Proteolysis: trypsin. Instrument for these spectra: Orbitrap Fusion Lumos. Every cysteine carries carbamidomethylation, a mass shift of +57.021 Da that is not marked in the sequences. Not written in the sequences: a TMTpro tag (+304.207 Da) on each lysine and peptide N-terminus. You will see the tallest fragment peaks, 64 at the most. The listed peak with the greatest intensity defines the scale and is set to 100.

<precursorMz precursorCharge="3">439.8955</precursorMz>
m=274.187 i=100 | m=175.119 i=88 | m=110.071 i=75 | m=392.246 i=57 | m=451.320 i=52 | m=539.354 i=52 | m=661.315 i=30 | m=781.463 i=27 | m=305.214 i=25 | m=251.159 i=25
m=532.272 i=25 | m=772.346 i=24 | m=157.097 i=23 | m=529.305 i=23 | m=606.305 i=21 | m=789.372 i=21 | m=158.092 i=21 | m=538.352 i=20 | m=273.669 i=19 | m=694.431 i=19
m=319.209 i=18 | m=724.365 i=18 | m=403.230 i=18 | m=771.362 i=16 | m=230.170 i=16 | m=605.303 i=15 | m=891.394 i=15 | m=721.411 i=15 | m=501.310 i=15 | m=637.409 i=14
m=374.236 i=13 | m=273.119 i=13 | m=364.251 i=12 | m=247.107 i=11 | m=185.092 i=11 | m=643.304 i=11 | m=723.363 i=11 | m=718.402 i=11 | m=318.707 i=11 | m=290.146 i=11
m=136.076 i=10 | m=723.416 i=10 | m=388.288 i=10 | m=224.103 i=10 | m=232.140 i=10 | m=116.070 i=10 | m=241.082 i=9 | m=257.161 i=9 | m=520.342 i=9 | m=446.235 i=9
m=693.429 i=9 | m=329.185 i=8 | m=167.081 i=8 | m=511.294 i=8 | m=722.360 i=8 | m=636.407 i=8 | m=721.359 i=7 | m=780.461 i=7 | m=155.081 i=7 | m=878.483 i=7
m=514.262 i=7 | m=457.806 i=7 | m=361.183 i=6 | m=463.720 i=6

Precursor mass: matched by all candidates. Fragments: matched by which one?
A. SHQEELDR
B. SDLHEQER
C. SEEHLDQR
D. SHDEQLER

SHQEELDR, option A.

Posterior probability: 99%
Assignments: 175.119 (y1 +R), 290.146 (y2 +D), 403.230 (y3 +L), 532.272 (y4 +E), 661.315 (y5 +E), 789.372 (y6 +Q), 463.720 (y7++ +H), 392.246 (b1 +S), 529.305 (b2 +H), 329.185 (b3++ +Q), 158.092 (y1-NH3), 273.119 (y2-NH3), 514.262 (y4-H2O), 643.304 (y5-H2O), 771.362 (y6-H2O), 772.346 (y6-NH3), 511.294 (b2-H2O), 364.251 (a1), 501.310 (a2), 110.071 (Imm-H), 305.214 (tag ion)